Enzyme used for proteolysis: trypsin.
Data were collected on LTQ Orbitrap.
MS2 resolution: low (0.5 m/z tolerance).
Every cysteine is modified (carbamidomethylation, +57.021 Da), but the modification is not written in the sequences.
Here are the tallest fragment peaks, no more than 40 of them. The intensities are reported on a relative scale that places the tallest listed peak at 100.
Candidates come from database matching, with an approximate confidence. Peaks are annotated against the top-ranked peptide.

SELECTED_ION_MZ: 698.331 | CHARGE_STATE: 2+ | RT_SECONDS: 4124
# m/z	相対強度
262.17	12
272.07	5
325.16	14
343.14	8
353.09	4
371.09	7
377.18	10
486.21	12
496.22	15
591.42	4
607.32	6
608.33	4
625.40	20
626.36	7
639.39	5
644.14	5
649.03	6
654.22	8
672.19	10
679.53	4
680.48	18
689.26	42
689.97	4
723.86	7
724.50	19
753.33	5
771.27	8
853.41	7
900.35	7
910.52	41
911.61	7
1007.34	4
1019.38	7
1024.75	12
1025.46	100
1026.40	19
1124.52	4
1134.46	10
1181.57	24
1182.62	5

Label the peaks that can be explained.
496.22,y4
625.40,y5
724.50,y6
853.41,y7
910.52,y8
1025.46,y9
1124.52,y10
1181.57,y11
591.42,y11(2+)
649.03,y12(2+)
272.07,b3
371.09,b4
486.21,b5
672.19,b7
771.27,b8
900.35,b9
607.32,y5-H2O
1007.34,y9-H2O
353.09,b4-H2O
654.22,b7-H2O
753.33,b8-H2O
343.14,a4
689.26,prec-H2O(2+)
626.36,y5 M+1
911.61,y8 M+1
1026.40,y9 M+1
1182.62,y11 M+1

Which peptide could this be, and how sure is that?
1. VDGVDGEVELDDK(+6) (high)

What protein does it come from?
Glycine--tRNA ligase 1, mitochondrial (GRS1, P38088), residues 497 to 509.

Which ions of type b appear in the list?
b3, b4, b5, b7, b8 and b9.